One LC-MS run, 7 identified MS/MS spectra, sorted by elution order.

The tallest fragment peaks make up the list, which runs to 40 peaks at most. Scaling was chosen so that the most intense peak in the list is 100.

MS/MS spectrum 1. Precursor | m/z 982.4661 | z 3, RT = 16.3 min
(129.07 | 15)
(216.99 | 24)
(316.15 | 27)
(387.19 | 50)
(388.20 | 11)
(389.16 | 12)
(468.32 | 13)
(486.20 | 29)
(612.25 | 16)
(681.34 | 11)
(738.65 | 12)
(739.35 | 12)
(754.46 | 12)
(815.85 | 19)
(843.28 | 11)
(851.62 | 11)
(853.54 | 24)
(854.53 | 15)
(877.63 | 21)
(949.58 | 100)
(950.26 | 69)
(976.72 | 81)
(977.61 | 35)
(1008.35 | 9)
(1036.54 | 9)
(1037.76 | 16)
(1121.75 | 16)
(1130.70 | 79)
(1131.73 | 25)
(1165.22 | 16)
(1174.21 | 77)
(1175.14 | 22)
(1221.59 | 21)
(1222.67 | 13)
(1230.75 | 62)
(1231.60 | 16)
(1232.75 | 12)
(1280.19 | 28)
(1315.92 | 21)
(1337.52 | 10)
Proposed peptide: SEVAVLSPEKAENDDTYKDDVNHNQK (prob. 99%)
PTMs: none
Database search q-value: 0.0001
Protein match: Mitogen-activated protein kinase kinase kinase 1 (Map3k1, P53349)
Location: 1132-1157
Peak assignments: 976.72: prec-H2O^3; 1130.70: y19^2; 1174.21: y20^2; 1230.75: y21^2; 387.19: b4; 486.20: b5; 1280.19: y22^2; 316.15: b3; 853.54: y14^2; 216.99: b2; 877.63: y23^3; 1221.59: y21-H2O^2; 1315.92: y23^2; 1165.22: y20-H2O^2; 1037.76: b19-H2O^2; 129.07: y1-H2O; 468.32: b5-H2O; 739.35: y6; 389.16: y3; 681.34: y11^2; 843.28: b16^2; 388.20: b4+i

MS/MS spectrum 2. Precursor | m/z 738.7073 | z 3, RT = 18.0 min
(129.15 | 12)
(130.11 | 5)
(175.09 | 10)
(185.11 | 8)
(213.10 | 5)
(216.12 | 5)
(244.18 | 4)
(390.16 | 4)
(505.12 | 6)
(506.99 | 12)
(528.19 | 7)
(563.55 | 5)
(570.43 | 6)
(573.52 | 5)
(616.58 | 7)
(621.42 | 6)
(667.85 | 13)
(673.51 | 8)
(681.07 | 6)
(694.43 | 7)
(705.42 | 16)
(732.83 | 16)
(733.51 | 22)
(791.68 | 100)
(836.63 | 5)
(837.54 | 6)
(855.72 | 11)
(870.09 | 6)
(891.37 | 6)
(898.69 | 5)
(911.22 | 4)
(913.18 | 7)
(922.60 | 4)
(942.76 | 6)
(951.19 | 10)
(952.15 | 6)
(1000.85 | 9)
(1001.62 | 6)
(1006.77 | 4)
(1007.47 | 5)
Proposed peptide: DCGNDKPPLFDAQVGKPTRR (prob. 90%)
PTMs: none
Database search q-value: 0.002
Protein match: Protein Shroom2 (Shroom2, A2ALU4)
Location: 625-644
Peak assignments: 791.68: y14^2; 732.83: prec-H2O^3; 506.99: y9^2; 855.72: y15^2; 175.09: y1; 913.18: y16^2; 942.76: b18^2; 505.12: b5; 390.16: b4

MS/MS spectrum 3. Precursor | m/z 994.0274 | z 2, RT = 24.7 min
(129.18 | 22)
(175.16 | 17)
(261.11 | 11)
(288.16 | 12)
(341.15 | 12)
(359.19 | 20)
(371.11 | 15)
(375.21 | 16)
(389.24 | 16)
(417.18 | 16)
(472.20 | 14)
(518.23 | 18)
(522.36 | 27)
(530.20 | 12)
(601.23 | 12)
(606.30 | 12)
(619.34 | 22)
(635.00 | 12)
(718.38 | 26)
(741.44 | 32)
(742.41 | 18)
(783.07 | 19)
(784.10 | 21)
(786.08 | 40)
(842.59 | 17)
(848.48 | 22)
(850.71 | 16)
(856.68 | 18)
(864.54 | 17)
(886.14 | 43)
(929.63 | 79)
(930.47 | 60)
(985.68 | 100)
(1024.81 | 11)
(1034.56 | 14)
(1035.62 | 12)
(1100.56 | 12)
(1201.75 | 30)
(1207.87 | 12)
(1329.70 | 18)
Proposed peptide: SEAELKQTQALRDELQK (prob. 99%)
PTMs: none
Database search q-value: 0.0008
Protein match: Microtubule-actin cross-linking factor 1, isoforms 1/2/3/4 (Macf1, Q9QXZ0)
Location: 3832-3848
Peak assignments: 886.14: y15^2; 786.08: y13^2; 1201.75: y10; 129.18: y1-H2O; 1329.70: y11; 389.24: a4; 417.18: b4; 850.71: y14^2; 371.11: y3-NH3; 1100.56: y9; 601.23: y10^2; 530.20: b5; 288.16: b3

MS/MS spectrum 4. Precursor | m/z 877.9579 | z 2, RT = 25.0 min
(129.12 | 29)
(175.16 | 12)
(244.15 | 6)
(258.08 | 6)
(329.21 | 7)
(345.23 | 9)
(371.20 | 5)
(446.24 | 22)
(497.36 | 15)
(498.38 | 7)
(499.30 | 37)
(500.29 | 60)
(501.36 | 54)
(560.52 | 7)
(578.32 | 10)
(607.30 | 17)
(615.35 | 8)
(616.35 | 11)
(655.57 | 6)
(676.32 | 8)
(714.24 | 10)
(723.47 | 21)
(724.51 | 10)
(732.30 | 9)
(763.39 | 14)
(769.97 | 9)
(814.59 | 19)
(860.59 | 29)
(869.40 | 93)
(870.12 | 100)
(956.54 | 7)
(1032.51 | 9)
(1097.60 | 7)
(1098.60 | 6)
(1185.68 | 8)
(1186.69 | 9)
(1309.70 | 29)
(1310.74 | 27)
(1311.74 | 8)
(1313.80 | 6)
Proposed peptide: TDKTPDGFAVPEPPKR (prob. 99%)
PTMs: none
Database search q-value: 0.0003
Protein match: ATP-dependent RNA helicase DDX42 (Ddx42, Q810A7)
Location: 907-922
Peak assignments: 869.40: prec-H2O^2; 1309.70: y12; 1310.74: y12+i; 446.24: b4; 723.47: y6; 607.30: y11^2; 497.36: y4; 175.16: y1; 724.51: y6+i; 345.23: b3; 1032.51: b10; 769.97: y14^2; 1097.60: y10; 498.38: y4+i; 655.57: y12^2; 1098.60: y10+i

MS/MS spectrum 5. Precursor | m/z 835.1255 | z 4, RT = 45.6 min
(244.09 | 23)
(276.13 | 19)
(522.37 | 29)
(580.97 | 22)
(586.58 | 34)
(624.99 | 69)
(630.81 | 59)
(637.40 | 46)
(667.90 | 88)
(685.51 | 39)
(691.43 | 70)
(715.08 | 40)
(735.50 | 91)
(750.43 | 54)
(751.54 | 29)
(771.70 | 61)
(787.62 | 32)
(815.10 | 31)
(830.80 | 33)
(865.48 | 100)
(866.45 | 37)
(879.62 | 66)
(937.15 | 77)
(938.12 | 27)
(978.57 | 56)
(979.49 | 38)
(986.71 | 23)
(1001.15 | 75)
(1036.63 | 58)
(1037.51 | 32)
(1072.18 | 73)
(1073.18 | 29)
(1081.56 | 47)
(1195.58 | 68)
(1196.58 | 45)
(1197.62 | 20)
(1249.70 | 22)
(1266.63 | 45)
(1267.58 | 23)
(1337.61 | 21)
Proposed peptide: HQDGHKLHGADTEDSEDQAANCLDLDFVTR (prob. 99%)
PTMs: none
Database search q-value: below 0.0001
Protein match: Myb-binding protein 1A (Mybbp1a, Q7TPV4)
Location: 942-971
Peak assignments: 865.48: y7; 667.90: b18^3; 937.15: b17^2; 1001.15: b18^2; 1072.18: b20^2; 691.43: b19^3; 624.99: b17^3; 1195.58: y10; 879.62: b16^2; 771.70: b14^2; 1036.63: b19^2; 978.57: y8; 750.43: y6; 1081.56: y9 or b10; 637.40: y5; 1266.63: y11; 715.08: b20^3; 979.49: y8+i; 866.45: y7+i; 586.58: b16^3; 830.80: prec-H2O^4; 787.62: b22^3; 815.10: b15^2; 751.54: y6+i; 522.37: y4; 1267.58: y11+i; 986.71: y27^3; 1249.70: y11-NH3; 580.97: b16-H2O^3 or b16-NH3^3; 1337.61: y12; 276.13: y2

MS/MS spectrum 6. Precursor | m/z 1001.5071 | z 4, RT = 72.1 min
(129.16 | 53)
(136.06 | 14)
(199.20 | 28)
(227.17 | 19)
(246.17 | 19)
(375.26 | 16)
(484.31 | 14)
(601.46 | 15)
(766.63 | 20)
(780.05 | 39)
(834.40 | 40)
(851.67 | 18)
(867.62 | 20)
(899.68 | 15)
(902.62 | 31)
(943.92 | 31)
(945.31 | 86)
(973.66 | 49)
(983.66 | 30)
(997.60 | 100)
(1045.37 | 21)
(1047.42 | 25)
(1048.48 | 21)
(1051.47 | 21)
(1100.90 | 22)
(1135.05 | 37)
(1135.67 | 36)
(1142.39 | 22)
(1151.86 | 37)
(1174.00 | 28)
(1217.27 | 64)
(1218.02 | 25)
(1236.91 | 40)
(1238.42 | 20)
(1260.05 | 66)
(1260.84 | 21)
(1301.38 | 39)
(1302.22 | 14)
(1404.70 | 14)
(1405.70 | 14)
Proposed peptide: ILKEEQELYQKEGLGVNEVHYVDNQDCIDLIEVK (prob. 99%)
PTMs: none
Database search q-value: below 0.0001
Protein match: Unconventional myosin-VI (Myo6, Q64331)
Location: 488-521
Peak assignments: 1260.05: y32^3; 1217.27: y31^3; 129.16: y1-H2O; 834.40: b21^3 or y14^2; 1236.91: y22^2; 780.05: b20^3; 1301.38: y23^2; 1151.86: y20^2; 1135.05: b29^3; 943.92: b24^3; 902.62: y15^2; 983.66: b8; 199.20: a2; 1174.00: y30^3; 1047.42: y9; 1100.90: b19^2; 1045.37: y27^3; 1051.47: b18^2; 1048.48: y9+i; 766.63: b12^2; 246.17: y2; 227.17: b2; 851.67: b14^2; 375.26: y3; 601.46: y5; 1404.70: y12; 1405.70: y12+i; 136.06: imm. Y; 484.31: b4

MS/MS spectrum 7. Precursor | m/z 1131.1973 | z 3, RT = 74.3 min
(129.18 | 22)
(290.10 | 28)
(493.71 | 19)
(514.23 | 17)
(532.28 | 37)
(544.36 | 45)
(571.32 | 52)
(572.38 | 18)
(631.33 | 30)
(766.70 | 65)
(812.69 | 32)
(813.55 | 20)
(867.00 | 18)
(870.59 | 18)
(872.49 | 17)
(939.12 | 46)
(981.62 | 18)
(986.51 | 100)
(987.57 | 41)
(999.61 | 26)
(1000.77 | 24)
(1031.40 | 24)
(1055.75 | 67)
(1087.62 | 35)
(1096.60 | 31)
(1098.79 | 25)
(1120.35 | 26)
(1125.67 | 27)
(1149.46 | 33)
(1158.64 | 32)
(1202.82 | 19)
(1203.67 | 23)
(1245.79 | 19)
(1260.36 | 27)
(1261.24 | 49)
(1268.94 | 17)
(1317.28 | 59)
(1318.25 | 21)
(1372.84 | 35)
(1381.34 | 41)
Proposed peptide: SSDLEVQLDANMKPMPFNSEATPTEDGAQLR (prob. 90%)
PTMs: none
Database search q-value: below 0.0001
Protein match: FAST kinase domain-containing protein 5, mitochondrial (Fastkd5, Q7TMV3)
Location: 586-616
Peak assignments: 986.51: y9; 1317.28: y24^2; 544.36: y5; 1381.34: y25^2; 532.28: b5; 1087.62: y10; 1158.64: y11; 631.33: b6; 290.10: b3; 493.71: y9^2; 867.00: y16^2; 872.49: b8; 514.23: b5-H2O

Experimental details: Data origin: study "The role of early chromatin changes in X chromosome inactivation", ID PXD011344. The sample is from Mus musculus. The study examines the order of chromatin and transcription changes during X chromosome loss of activity, induced by doxycycline-driven Xist expression in female mouse embryonic stem cells. To find HDAC3 interaction partners, anti-FLAG immunoprecipitations from endogenously 3xFLAG-tagged HDAC3 cells were compared with untagged parental cells by label-free mass spectrometry, in five replicates each. Sample conditions: strain: TX1072 female embryonic stem cell line or derived clone; material: embryonic stem cell nuclear extract; extract: anti-FLAG immunoprecipitation, on-bead digest. Digestion of the proteins employed trypsin. Spectra were acquired by HCD fragmentation; the instrument was Orbitrap Fusion. Low-resolution MS/MS; allow 0.5 m/z on fragment masses.